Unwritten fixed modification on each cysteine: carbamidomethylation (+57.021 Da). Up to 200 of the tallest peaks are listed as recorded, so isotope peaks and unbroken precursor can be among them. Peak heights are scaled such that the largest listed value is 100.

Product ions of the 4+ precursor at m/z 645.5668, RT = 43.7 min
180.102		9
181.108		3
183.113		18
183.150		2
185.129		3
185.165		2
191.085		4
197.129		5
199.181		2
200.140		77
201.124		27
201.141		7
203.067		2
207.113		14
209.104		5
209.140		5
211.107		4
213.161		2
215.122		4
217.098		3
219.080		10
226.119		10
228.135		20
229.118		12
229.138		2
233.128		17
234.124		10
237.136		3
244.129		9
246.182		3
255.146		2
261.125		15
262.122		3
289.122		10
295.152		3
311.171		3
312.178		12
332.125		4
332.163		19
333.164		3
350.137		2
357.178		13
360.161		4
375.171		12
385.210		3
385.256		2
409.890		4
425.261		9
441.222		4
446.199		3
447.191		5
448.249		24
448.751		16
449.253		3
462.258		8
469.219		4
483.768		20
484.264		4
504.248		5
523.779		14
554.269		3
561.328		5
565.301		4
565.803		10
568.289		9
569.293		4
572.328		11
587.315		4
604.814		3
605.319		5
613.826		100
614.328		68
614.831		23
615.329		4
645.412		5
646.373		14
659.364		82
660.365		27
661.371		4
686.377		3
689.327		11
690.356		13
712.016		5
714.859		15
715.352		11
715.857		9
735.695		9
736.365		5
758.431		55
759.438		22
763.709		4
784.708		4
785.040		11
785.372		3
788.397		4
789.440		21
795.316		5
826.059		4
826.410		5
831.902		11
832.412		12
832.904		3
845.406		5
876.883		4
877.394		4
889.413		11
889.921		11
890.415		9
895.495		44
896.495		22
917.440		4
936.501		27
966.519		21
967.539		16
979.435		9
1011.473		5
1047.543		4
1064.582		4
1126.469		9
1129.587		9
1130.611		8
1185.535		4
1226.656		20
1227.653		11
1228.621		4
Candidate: NLM[Oxidation]ALDKDSFSDPYAHVSFLHR
Conf.: 0.99
Molecular formula: C115H171N31O35S | Calculated mass: 2578.2275 Da | Error: +4.1 ppm | Share of listed intensity explained: 70% | Source protein: Myoferlin (Myof, Q69ZN7) | Location: 1137-1158 | Organism: Mus musculus | Stretches of unproven order: N1-L2, L5-K7, S11-D12, H21-R22
Identified fragments:
y(2)+ +HR 312.178
y(3)+ +L 425.261
y(4)+ +F 572.328
y(5)+ +S 659.364
y(6)+ +V 758.431
y(7)+ +H 895.495
y(7)++ 448.249
y(8)+ +A 966.519
y(8)++ 483.768
y(9)+ +Y 1129.587
y(9)++ 565.301
y(10)+ +P 1226.656
y(10)++ 613.826
y(12)++ +SD 714.859
y(13)++ +F 788.397
y(14)++ +S 831.902
y(15)++ +D 889.413
y(18)+++ +LDK 712.016
y(19)+++ +A 735.695
y(20)+++ +M[Oxidation] 784.708
b(2)+ +NL 228.135
b(3)+ +M[Oxidation] 375.171
b(4)+ +A 446.199
b(8)+ 917.440
y(2)-NH3+ 295.152
y(10)-H2O++ 604.814
y(10)-NH3++ 605.319
b(2)-NH3+ 211.107
b(3)-CH4SO+ 311.171
a(2)+ 200.140
internal AH-CO 181.108
internal AL 185.129
internal M[Oxidation]A-CO 191.085
internal LD-CO 201.124
internal DS 203.067
internal AH 209.104
internal HV-CO 209.140
internal M[Oxidation]A 219.080
internal LD 229.118
internal HV 237.136
internal DK 244.129
internal LM[Oxidation] 261.125
internal DSF-H2O 332.125
internal LM[Oxidation]A 332.163
internal DSF 350.137
internal M[Oxidation]ALD 447.191
internal PYAH 469.219
internal PYAHV 568.289
a(2)+ 13C 201.141
b(2)+ 13C 229.138
internal LM[Oxidation]A 13C 333.164
y(7)++ 13C 448.751
y(7)++ 13C2 449.253
internal PYAHV 13C 569.293
y(10)++ 13C 614.328
y(10)++ 13C2 614.831
y(10)++ 13C3 615.329
y(5)+ 13C 660.365
y(5)+ 13C2 661.371
y(6)+ 13C 759.438
y(20)+++ 13C 785.040
y(20)+++ 13C2 785.372
y(15)++ 13C 889.921
y(15)++ 13C2 890.415
y(7)+ 13C 896.495
y(10)+ 13C 1227.653

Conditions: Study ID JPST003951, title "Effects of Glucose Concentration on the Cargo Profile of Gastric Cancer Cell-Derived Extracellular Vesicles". Species sampled: Mus musculus. Experimental condition: strain: GAN-KP gastric cancer cells; material: extracellular vesicles from conditioned medium. Digestion enzyme: trypsin. Acquisition instrument: Q Exactive.